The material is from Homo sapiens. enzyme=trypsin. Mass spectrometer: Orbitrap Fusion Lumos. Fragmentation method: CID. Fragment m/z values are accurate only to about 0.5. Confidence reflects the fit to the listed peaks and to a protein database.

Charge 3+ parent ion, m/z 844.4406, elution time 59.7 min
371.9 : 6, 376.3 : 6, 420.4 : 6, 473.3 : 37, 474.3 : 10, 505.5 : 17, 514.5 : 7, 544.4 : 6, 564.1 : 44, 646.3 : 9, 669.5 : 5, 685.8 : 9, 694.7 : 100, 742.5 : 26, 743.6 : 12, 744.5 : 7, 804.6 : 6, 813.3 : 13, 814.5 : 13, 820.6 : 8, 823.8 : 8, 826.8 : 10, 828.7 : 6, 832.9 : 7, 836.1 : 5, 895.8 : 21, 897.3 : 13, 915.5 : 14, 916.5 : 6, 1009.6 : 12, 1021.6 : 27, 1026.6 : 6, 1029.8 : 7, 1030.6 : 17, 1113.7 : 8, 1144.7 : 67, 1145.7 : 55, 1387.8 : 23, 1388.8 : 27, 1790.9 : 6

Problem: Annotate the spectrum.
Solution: y5^2 = 371.9; y1 = 376.3; y2 or a3 = 473.3; y3 = 544.4; b10-18^2 = 564.1; y10^2 = 646.3; b5 = 669.5; y11-18^2 or y11-17^2 = 685.8; y11^2 = 694.7; y5 = 742.5; y5 isotope = 743.6; b16^2 = 895.8; y8 = 1029.8; b10 = 1144.7; b10 isotope = 1145.7; y11 = 1387.8

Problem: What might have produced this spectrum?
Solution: (+229.16)-SPSPASTSTVPNM(+15.99)TDAPTAPK(+229.16)
Probability: 99%

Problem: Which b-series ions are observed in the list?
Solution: b5, b10 and b16.

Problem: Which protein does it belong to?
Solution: Little elongation complex subunit 2 (ICE2, Q659A1), residues 416 to 436.

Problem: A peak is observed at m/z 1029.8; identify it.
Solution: You are looking at y8 at m/z 1029.8, which corresponds to the last 8 residues (TDAPTAPK), charge 1+.